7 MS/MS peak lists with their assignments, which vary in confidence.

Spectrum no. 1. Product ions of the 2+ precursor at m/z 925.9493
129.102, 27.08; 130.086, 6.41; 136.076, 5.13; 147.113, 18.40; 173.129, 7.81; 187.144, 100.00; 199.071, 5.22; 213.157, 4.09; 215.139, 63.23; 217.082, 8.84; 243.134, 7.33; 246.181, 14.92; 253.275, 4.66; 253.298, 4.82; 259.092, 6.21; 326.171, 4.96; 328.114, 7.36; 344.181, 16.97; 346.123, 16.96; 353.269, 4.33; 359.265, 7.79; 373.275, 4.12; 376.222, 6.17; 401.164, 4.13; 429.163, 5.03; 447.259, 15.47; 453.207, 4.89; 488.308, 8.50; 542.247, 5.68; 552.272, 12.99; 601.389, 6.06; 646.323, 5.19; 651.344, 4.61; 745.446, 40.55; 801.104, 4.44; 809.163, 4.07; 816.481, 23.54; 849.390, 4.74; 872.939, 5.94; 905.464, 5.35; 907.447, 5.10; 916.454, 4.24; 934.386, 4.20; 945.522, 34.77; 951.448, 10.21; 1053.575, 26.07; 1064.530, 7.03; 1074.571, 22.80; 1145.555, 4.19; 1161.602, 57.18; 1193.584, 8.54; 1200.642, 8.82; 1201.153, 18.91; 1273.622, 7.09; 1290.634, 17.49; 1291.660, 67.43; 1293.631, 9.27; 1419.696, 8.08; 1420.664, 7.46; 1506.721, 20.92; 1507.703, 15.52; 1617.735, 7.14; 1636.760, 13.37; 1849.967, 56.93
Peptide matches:
1. TLESEESEEAGSLELVK as its M+1 isotope - confident, 99%
Protein: Exportin-2 (NEMVEDRAFT_v1g185581, A7S4K7)
Peak assignments:
129.102, 27.08 <y1-H2O>; 130.086, 6.41 <y1-NH3>; 136.076, 5.13 <none>; 147.113, 18.40 <y1>; 173.129, 7.81 <none>; 187.144, 100.00 <a2>; 199.071, 5.22 <int(ES-H2O)>; 213.157, 4.09 <none>; 215.139, 63.23 <b2>; 217.082, 8.84 <int(ES)>; 243.134, 7.33 <int(LE)>; 246.181, 14.92 <y2>; 253.275, 4.66 <none>; 253.298, 4.82 <none>; 259.092, 6.21 <int(EE)>; 326.171, 4.96 <b3-H2O>; 328.114, 7.36 <int(ESE-H2O)>; 344.181, 16.97 <b3>; 346.123, 16.96 <int(ESE)>; 353.269, 4.33 <none>; 359.265, 7.79 <y3>; 373.275, 4.12 <none>; 376.222, 6.17 <none>; 401.164, 4.13 <none>; 429.163, 5.03 <none>; 447.259, 15.47 <none>; 453.207, 4.89 <none>; 488.308, 8.50 <y4>; 542.247, 5.68 <b5-H2O>; 552.272, 12.99 <none>; 601.389, 6.06 <y5>; 646.323, 5.19 <none>; 651.344, 4.61 <none>; 745.446, 40.55 <y7>; 801.104, 4.44 <none>; 809.163, 4.07 <none>; 816.481, 23.54 <y8>; 849.390, 4.74 <none>; 872.939, 5.94 <none>; 905.464, 5.35 <none>; 907.447, 5.10 <none>; 916.454, 4.24 <parent-H2O 2+>; 934.386, 4.20 <none>; 945.522, 34.77 <y9>; 951.448, 10.21 <none>; 1053.575, 26.07 <none>; 1064.530, 7.03 <none>; 1074.571, 22.80 <y10>; 1145.555, 4.19 <none>; 1161.602, 57.18 <y11>; 1193.584, 8.54 <none>; 1200.642, 8.82 <none>; 1201.153, 18.91 <none>; 1273.622, 7.09 <y12-NH3>; 1290.634, 17.49 <y12>; 1291.660, 67.43 <none>; 1293.631, 9.27 <none>; 1419.696, 8.08 <y13>; 1420.664, 7.46 <none>; 1506.721, 20.92 <y14>; 1507.703, 15.52 <none>; 1617.735, 7.14 <y15-H2O>; 1636.760, 13.37 <none>; 1849.967, 56.93 <none>

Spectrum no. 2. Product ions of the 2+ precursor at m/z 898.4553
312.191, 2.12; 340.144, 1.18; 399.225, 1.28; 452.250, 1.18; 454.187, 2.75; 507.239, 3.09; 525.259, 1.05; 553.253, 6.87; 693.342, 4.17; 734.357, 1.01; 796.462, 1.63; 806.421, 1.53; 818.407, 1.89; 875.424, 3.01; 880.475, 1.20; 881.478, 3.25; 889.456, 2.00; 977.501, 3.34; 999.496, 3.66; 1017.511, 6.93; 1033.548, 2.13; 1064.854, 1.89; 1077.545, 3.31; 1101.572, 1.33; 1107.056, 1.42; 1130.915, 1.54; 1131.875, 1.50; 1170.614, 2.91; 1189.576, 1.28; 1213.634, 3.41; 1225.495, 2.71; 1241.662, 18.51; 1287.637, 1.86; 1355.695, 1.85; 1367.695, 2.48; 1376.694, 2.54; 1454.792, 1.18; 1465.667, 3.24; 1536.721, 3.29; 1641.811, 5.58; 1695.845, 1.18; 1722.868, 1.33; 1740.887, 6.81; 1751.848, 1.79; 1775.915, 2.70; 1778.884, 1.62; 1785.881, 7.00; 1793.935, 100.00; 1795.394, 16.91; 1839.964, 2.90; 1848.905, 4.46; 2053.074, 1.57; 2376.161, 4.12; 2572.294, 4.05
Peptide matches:
1. AMHNVPPLTWSNSIAR as its M+2 isotope - possible, 55%
Peak assignments:
312.191, 2.12 <none>; 340.144, 1.18 <b3>; 399.225, 1.28 <none>; 452.250, 1.18 <none>; 454.187, 2.75 <b4>; 507.239, 3.09 <none>; 525.259, 1.05 <a5>; 553.253, 6.87 <b5>; 693.342, 4.17 <none>; 734.357, 1.01 <none>; 796.462, 1.63 <none>; 806.421, 1.53 <none>; 818.407, 1.89 <none>; 875.424, 3.01 <none>; 880.475, 1.20 <none>; 881.478, 3.25 <none>; 889.456, 2.00 <none>; 977.501, 3.34 <none>; 999.496, 3.66 <none>; 1017.511, 6.93 <none>; 1033.548, 2.13 <none>; 1064.854, 1.89 <none>; 1077.545, 3.31 <none>; 1101.572, 1.33 <none>; 1107.056, 1.42 <none>; 1130.915, 1.54 <none>; 1131.875, 1.50 <none>; 1170.614, 2.91 <none>; 1189.576, 1.28 <none>; 1213.634, 3.41 <none>; 1225.495, 2.71 <none>; 1241.662, 18.51 <y11>; 1287.637, 1.86 <none>; 1355.695, 1.85 <none>; 1367.695, 2.48 <none>; 1376.694, 2.54 <none>; 1454.792, 1.18 <none>; 1465.667, 3.24 <none>; 1536.721, 3.29 <none>; 1641.811, 5.58 <none>; 1695.845, 1.18 <none>; 1722.868, 1.33 <y15>; 1740.887, 6.81 <none>; 1751.848, 1.79 <none>; 1775.915, 2.70 <none>; 1778.884, 1.62 <none>; 1785.881, 7.00 <none>; 1793.935, 100.00 <none>; 1795.394, 16.91 <none>; 1839.964, 2.90 <none>; 1848.905, 4.46 <none>; 2053.074, 1.57 <none>; 2376.161, 4.12 <none>; 2572.294, 4.05 <none>

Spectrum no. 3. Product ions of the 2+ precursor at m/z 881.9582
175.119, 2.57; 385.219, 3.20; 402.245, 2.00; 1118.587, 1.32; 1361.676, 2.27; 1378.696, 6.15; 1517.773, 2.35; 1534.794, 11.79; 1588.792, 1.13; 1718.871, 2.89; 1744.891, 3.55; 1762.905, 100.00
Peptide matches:
1. (+43.01)-YEVTRLLQGEIDQR - unlikely, 25%
2. DRLPYVEAVIAETMR - unlikely, 20%
Different peptides fit this precursor.
Peak assignments, taking the likeliest candidate:
175.119, 2.57 <y1>; 385.219, 3.20 <none>; 402.245, 2.00 <none>; 1118.587, 1.32 <none>; 1361.676, 2.27 <none>; 1378.696, 6.15 <none>; 1517.773, 2.35 <none>; 1534.794, 11.79 <none>; 1588.792, 1.13 <b13>; 1718.871, 2.89 <none>; 1744.891, 3.55 <none>; 1762.905, 100.00 <parent>

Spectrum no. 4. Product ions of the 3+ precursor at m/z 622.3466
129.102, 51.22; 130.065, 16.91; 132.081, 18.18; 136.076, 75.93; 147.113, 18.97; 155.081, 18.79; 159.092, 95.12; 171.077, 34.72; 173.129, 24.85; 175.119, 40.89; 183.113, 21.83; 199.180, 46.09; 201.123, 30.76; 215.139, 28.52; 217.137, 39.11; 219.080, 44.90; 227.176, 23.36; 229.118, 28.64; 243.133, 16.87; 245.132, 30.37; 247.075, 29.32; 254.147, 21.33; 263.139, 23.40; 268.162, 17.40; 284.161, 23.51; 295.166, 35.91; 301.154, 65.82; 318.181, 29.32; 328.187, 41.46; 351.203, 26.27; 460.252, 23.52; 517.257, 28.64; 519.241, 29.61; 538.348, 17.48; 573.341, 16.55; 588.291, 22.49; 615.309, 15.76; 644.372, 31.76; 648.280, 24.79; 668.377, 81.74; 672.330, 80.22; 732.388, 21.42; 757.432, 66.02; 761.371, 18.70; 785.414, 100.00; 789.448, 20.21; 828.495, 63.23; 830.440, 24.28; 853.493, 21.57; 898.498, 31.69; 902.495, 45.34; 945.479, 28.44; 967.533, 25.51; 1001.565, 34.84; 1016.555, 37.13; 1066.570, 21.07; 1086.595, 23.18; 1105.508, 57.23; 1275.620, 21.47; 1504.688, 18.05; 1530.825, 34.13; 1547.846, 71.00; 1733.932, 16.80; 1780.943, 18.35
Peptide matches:
1. RVETEGILNGKPPGVWL - confident, 99%
Mass error: -1.5 ppm; Protein: Crk-like protein (NEMVEDRAFT_v1g233027, A7SCW1)
Peak assignments:
129.102, 51.22 <none>; 130.065, 16.91 <none>; 132.081, 18.18 <none>; 136.076, 75.93 <none>; 147.113, 18.97 <none>; 155.081, 18.79 <none>; 159.092, 95.12 <imm. W>; 171.077, 34.72 <none>; 173.129, 24.85 <none>; 175.119, 40.89 <none>; 183.113, 21.83 <none>; 199.180, 46.09 <none>; 201.123, 30.76 <none>; 215.139, 28.52 <none>; 217.137, 39.11 <none>; 219.080, 44.90 <none>; 227.176, 23.36 <none>; 229.118, 28.64 <none>; 243.133, 16.87 <none>; 245.132, 30.37 <none>; 247.075, 29.32 <none>; 254.147, 21.33 <none>; 263.139, 23.40 <none>; 268.162, 17.40 <none>; 284.161, 23.51 <none>; 295.166, 35.91 <none>; 301.154, 65.82 <none>; 318.181, 29.32 <y2>; 328.187, 41.46 <none>; 351.203, 26.27 <int(PPGV)>; 460.252, 23.52 <none>; 517.257, 28.64 <none>; 519.241, 29.61 <none>; 538.348, 17.48 <none>; 573.341, 16.55 <none>; 588.291, 22.49 <none>; 615.309, 15.76 <b5>; 644.372, 31.76 <none>; 648.280, 24.79 <none>; 668.377, 81.74 <y6>; 672.330, 80.22 <b6>; 732.388, 21.42 <none>; 757.432, 66.02 <none>; 761.371, 18.70 <none>; 785.414, 100.00 <b7>; 789.448, 20.21 <none>; 828.495, 63.23 <none>; 830.440, 24.28 <none>; 853.493, 21.57 <y8>; 898.498, 31.69 <b8>; 902.495, 45.34 <none>; 945.479, 28.44 <none>; 967.533, 25.51 <y9>; 1001.565, 34.84 <none>; 1016.555, 37.13 <none>; 1066.570, 21.07 <none>; 1086.595, 23.18 <none>; 1105.508, 57.23 <none>; 1275.620, 21.47 <none>; 1504.688, 18.05 <none>; 1530.825, 34.13 <b15-NH3>; 1547.846, 71.00 <b15>; 1733.932, 16.80 <b16>; 1780.943, 18.35 <none>

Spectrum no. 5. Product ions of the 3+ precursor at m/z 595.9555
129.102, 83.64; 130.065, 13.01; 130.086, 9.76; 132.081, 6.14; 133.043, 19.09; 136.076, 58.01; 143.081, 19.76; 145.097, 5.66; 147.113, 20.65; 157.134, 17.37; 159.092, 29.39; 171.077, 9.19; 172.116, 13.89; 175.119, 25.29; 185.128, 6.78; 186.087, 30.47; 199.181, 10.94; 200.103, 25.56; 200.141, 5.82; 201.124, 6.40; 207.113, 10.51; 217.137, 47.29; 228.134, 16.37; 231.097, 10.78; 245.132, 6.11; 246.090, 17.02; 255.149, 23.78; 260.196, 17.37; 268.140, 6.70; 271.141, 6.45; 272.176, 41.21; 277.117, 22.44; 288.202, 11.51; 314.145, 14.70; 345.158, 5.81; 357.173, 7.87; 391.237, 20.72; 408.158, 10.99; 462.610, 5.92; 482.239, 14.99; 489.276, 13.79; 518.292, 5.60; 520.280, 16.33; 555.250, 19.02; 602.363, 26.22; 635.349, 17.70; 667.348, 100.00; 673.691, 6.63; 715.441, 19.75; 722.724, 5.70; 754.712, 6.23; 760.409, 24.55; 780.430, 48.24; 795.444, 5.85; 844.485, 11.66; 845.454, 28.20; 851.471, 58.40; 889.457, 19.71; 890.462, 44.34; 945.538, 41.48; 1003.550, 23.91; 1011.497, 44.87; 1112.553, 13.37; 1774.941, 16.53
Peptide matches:
1. (+43.01)-AAQSTATTC(+57.02)AIFEMLK - likely, 75%
Peak assignments:
129.102, 83.64 <y1-H2O>; 130.065, 13.01 <none>; 130.086, 9.76 <y1-NH3>; 132.081, 6.14 <none>; 133.043, 19.09 <imm. C(cam)>; 136.076, 58.01 <none>; 143.081, 19.76 <none>; 145.097, 5.66 <none>; 147.113, 20.65 <y1>; 157.134, 17.37 <none>; 159.092, 29.39 <none>; 171.077, 9.19 <none>; 172.116, 13.89 <none>; 175.119, 25.29 <none>; 185.128, 6.78 <none>; 186.087, 30.47 <b2>; 199.181, 10.94 <none>; 200.103, 25.56 <none>; 200.141, 5.82 <none>; 201.124, 6.40 <none>; 207.113, 10.51 <none>; 217.137, 47.29 <none>; 228.134, 16.37 <none>; 231.097, 10.78 <none>; 245.132, 6.11 <none>; 246.090, 17.02 <none>; 255.149, 23.78 <none>; 260.196, 17.37 <y2>; 268.140, 6.70 <none>; 271.141, 6.45 <none>; 272.176, 41.21 <none>; 277.117, 22.44 <none>; 288.202, 11.51 <none>; 314.145, 14.70 <b3>; 345.158, 5.81 <int(C(+57.02)AI)>; 357.173, 7.87 <none>; 391.237, 20.72 <y3>; 408.158, 10.99 <int(FEM)>; 462.610, 5.92 <none>; 482.239, 14.99 <none>; 489.276, 13.79 <none>; 518.292, 5.60 <none>; 520.280, 16.33 <y4>; 555.250, 19.02 <b6-H2O>; 602.363, 26.22 <none>; 635.349, 17.70 <none>; 667.348, 100.00 <y5>; 673.691, 6.63 <none>; 715.441, 19.75 <none>; 722.724, 5.70 <none>; 754.712, 6.23 <none>; 760.409, 24.55 <none>; 780.430, 48.24 <y6>; 795.444, 5.85 <none>; 844.485, 11.66 <none>; 845.454, 28.20 <none>; 851.471, 58.40 <y7>; 889.457, 19.71 <none>; 890.462, 44.34 <none>; 945.538, 41.48 <none>; 1003.550, 23.91 <none>; 1011.497, 44.87 <y8>; 1112.553, 13.37 <y9>; 1774.941, 16.53 <none>

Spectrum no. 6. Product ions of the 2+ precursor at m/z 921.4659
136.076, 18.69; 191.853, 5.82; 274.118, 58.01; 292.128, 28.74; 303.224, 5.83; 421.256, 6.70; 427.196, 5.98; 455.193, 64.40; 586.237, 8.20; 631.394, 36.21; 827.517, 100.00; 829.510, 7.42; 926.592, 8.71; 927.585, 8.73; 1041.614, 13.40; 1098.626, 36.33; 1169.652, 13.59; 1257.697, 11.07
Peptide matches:
1. (+43.01)-TFYMSAGDVPVPIVFR - probable, 90%
Mass error: -0.5 ppm; Protein: Pyruvate dehydrogenase E1 component subunit beta (NEMVEDRAFT_v1g236978, A7S6S9)
Peak assignments:
136.076, 18.69 <imm. Y>; 191.853, 5.82 <none>; 274.118, 58.01 <b2-H2O>; 292.128, 28.74 <b2>; 303.224, 5.83 <none>; 421.256, 6.70 <y3>; 427.196, 5.98 <a3>; 455.193, 64.40 <b3>; 586.237, 8.20 <b4>; 631.394, 36.21 <y5>; 827.517, 100.00 <y7>; 829.510, 7.42 <none>; 926.592, 8.71 <y8>; 927.585, 8.73 <none>; 1041.614, 13.40 <y9>; 1098.626, 36.33 <y10>; 1169.652, 13.59 <y11>; 1257.697, 11.07 <none>

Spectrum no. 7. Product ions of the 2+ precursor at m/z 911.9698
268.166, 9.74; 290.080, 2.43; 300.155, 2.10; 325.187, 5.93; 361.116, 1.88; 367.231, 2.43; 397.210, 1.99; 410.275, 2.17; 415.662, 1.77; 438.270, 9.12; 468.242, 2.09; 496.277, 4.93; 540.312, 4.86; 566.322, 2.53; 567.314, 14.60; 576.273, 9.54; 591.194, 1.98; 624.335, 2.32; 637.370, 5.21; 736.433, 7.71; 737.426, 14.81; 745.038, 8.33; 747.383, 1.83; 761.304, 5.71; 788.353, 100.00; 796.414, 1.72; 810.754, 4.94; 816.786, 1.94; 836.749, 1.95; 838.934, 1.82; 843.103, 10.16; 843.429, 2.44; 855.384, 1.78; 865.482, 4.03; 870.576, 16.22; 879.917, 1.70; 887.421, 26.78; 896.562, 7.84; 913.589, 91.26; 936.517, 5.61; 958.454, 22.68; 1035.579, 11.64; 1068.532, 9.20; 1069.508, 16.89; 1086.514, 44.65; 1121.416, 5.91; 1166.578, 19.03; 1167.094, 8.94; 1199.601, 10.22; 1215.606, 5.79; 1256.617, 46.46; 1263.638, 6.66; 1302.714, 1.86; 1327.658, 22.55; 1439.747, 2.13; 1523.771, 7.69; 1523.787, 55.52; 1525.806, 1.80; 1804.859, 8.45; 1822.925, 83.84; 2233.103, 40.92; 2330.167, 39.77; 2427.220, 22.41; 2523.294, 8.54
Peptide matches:
1. VAEPVAGIQAVPDESNAR - confident, 99%
Mass error: +1.6 ppm; Protein: UBC core domain-containing protein (NEMVEDRAFT_v1g137658, A7S6Q0)
Peak assignments:
268.166, 9.74 <int(PVA)>; 290.080, 2.43 <none>; 300.155, 2.10 <b3>; 325.187, 5.93 <int(PVAG)>; 361.116, 1.88 <none>; 367.231, 2.43 <none>; 397.210, 1.99 <b4>; 410.275, 2.17 <none>; 415.662, 1.77 <none>; 438.270, 9.12 <int(PVAGI)>; 468.242, 2.09 <none>; 496.277, 4.93 <b5>; 540.312, 4.86 <none>; 566.322, 2.53 <none>; 567.314, 14.60 <b6>; 576.273, 9.54 <y5>; 591.194, 1.98 <none>; 624.335, 2.32 <b7>; 637.370, 5.21 <none>; 736.433, 7.71 <none>; 737.426, 14.81 <b8>; 745.038, 8.33 <none>; 747.383, 1.83 <none>; 761.304, 5.71 <none>; 788.353, 100.00 <y7>; 796.414, 1.72 <none>; 810.754, 4.94 <none>; 816.786, 1.94 <none>; 836.749, 1.95 <none>; 838.934, 1.82 <none>; 843.103, 10.16 <none>; 843.429, 2.44 <none>; 855.384, 1.78 <none>; 865.482, 4.03 <b9>; 870.576, 16.22 <none>; 879.917, 1.70 <none>; 887.421, 26.78 <y8>; 896.562, 7.84 <none>; 913.589, 91.26 <none>; 936.517, 5.61 <b10>; 958.454, 22.68 <y9>; 1035.579, 11.64 <b11>; 1068.532, 9.20 <none>; 1069.508, 16.89 <none>; 1086.514, 44.65 <y10>; 1121.416, 5.91 <none>; 1166.578, 19.03 <none>; 1167.094, 8.94 <none>; 1199.601, 10.22 <y11>; 1215.606, 5.79 <none>; 1256.617, 46.46 <y12>; 1263.638, 6.66 <none>; 1302.714, 1.86 <none>; 1327.658, 22.55 <y13>; 1439.747, 2.13 <none>; 1523.771, 7.69 <none>; 1523.787, 55.52 <y15>; 1525.806, 1.80 <none>; 1804.859, 8.45 <none>; 1822.925, 83.84 <parent>; 2233.103, 40.92 <none>; 2330.167, 39.77 <none>; 2427.220, 22.41 <none>; 2523.294, 8.54 <none>

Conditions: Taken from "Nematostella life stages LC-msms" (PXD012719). Biological source: Nematostella vectensis. Digestion of the proteins employed trypsin. The mass spectrometer used for acquisition was Q Exactive. Peaks come from MaxQuant's processed lists, in which most multiply charged fragments are given as 1+.